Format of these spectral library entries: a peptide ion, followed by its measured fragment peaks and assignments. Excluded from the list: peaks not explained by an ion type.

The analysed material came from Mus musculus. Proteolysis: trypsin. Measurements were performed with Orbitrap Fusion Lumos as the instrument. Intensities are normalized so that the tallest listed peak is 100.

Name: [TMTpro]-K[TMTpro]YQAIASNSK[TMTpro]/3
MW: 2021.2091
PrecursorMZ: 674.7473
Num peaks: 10
101.071 48 Q immonium
305.217 77 cleaved tag
451.323 92 y1
514.827 69 b3^2+
550.349 100 b4^2+
606.890 51 b5^2+
652.394 62 y3
737.520 40 b1
739.434 32 y4
810.467 54 y5
Conf.: 99%

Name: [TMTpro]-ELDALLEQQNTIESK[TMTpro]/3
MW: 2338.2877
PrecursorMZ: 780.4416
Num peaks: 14
101.071 11 Q immonium
102.056 9 E immonium
305.214 25 cleaved tag
434.257 13 b1
451.323 43 y1
538.357 37 y2
649.380 83 y3-18
662.374 37 b3
667.398 47 y3
733.409 85 b4
846.492 100 b5
959.581 39 b6
995.576 9 y6
1088.622 18 b7
Conf.: 99%

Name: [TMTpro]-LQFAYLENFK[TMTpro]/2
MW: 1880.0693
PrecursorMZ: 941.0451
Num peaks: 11
102.056 17 E immonium
120.082 35 F immonium
136.076 100 Y immonium
305.215 76 cleaved tag
390.307 31 a1
418.301 39 b1
451.322 54 y1
546.363 36 b2
598.397 40 y2
764.462 30 b4
954.552 14 y5
Conf.: 99%

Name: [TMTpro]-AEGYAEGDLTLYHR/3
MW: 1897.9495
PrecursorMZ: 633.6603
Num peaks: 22
102.056 26 E immonium
110.072 44 H immonium
136.076 100 Y immonium
173.094 10 int AE-28
175.120 56 y1
201.087 10 int AE
301.131 14 int YH
305.216 25 cleaved tag
312.180 13 y2
348.261 10 a1
376.254 21 b1
475.243 18 y3
505.295 15 b2
562.317 76 b3
588.330 20 y4
689.375 38 y5
697.387 28 a4
725.385 54 b4
796.420 22 b5
802.464 20 y6
974.515 22 y8
1103.558 10 y9
Conf.: 99%

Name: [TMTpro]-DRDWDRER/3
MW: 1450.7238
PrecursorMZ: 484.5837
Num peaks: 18
112.087 26 R-17 immonium
157.109 15 y1-18
158.093 12 y1-17
159.093 15 W immonium
175.120 100 y1
286.153 14 y2-18
304.164 19 y2
346.191 18 b3^2+
381.191 17 y5^2+
420.243 11 b1
443.239 13 y3-17
460.264 14 y3
478.912 20 p-17^3+
496.744 13 b5^2+
508.242 14 y7-17^2+
630.799 21 b7-17^2+
744.352 13 y5-17
859.377 12 y6-17
Conf.: 99%